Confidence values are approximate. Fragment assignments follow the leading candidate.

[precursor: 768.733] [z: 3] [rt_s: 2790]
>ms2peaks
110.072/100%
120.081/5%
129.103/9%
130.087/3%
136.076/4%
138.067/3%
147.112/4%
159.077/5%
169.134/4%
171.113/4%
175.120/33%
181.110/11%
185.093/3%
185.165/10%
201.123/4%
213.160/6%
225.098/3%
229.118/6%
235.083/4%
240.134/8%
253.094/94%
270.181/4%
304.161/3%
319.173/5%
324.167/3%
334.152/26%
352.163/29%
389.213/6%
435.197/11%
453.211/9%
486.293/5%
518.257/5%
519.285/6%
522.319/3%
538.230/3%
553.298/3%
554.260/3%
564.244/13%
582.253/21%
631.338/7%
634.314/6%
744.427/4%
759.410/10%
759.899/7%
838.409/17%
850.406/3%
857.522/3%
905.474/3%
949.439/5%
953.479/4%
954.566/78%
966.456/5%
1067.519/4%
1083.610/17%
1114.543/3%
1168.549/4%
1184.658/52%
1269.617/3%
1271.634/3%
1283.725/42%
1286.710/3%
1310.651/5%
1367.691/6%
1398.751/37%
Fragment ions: y1+ +R 175.120, y4+ +PIH 522.319, y10+ 1114.543, y12+ +PV 1310.651, y13+ +G 1367.691, y18++ 953.479, b2+ +VL 213.160, b3+ +G 270.181, a2+ 185.165, H immonium 110.072
Best candidate: VLGEPVDNLGPVDTSTTSPIHR
Probability: 0.65
Alternative assignments: none
Observed mass: 2303.177 Da

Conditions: Digestion was done with trypsin. Peptides were fragmented with HCD.